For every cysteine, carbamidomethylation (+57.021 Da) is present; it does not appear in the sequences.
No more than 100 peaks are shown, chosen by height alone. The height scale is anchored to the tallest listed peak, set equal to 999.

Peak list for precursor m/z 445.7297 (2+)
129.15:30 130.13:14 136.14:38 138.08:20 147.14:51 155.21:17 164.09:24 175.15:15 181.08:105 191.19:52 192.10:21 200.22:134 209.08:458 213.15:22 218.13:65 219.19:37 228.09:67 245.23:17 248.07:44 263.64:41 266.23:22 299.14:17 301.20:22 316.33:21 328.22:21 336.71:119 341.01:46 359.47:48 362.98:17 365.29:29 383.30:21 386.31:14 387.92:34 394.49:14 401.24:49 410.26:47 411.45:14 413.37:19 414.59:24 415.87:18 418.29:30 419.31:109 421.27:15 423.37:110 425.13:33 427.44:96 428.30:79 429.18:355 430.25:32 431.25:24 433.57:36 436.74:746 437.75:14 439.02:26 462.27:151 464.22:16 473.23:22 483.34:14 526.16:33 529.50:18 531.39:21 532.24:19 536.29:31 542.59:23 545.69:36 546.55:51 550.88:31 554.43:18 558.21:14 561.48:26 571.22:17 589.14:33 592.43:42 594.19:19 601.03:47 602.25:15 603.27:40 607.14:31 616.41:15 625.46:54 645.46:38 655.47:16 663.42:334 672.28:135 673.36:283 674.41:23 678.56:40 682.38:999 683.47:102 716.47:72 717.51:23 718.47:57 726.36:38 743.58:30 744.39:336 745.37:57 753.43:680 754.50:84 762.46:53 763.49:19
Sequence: HAGYPFAK
Assignment confidence: 99%
Also possible: n/a
Elemental formula: C43H59N11O10
Calculated monoisotopic mass: 889.4446 Da
Matched intensity: 63%
Cleavages seen: 7 of 7
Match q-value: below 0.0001
Protein: CTP synthase (pyrG, A6QIX1)
Location: 316-323
Taxon: Staphylococcus aureus
Residues the ladder does not order: none
Fragment assignments: y1 147.14, y2 218.13, y3 365.29, y4 462.27, y6 682.38, y7 753.43, b2 209.08, b3 266.23, b4 429.18, b6 673.36, b7 744.39, y1-H2O 129.15, y2-H2O 200.22, b2-H2O 191.19, b3-H2O 248.07, b7-H2O 726.36, a2 181.08, precursor-H2O(2+) 436.74, imm Y 136.14, b4 13C 430.25, b6 13C 674.41, y6 13C 683.47, b7 13C 745.37, y7 13C 754.50

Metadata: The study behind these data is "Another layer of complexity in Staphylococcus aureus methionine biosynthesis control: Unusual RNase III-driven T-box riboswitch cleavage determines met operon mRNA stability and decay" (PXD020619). This sample is of Staphylococcus aureus subsp. aureus str. Newman origin. The proteins underwent trypsin digestion. Precursors were fragmented using CID. Expect fragment mass errors of up to 0.5 m/z.